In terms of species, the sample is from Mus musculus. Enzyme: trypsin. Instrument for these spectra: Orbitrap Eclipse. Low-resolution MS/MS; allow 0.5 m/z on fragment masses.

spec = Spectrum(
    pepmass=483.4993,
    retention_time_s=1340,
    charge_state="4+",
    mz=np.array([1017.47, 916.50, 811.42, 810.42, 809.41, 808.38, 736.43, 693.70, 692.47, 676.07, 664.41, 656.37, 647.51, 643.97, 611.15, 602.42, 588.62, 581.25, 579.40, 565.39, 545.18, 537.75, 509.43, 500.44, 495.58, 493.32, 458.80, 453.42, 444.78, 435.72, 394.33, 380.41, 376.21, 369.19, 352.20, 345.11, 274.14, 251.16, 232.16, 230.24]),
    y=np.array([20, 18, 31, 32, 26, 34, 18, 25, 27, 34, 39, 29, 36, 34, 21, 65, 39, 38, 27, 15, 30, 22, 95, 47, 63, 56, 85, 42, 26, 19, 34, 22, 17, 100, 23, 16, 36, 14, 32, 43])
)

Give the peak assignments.
  232.16 y2 +GR
  369.19 y3 +H
  581.25 y5 +VI
  251.16 b2 2+ +[TMT6plex]-RN
  394.33 b5 2+ +SAE
  916.50 b6 +E
  458.80 b6 2+
  1017.47 b7 +T
  509.43 b7 2+
  602.42 b8 2+ +W
  676.07 b9 2+ +M[Oxidation]
  352.20 y3-NH3
  500.44 b2 or b7-H2O 2+

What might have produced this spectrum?
[TMT6plex]-RNSAEETWM[Oxidation]VIHGR [almost certain, 99%]

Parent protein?
Cytochrome b5 type B (Cyb5b, Q9CQX2), residues 31 to 44.

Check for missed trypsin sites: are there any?
1 skipped, after R1.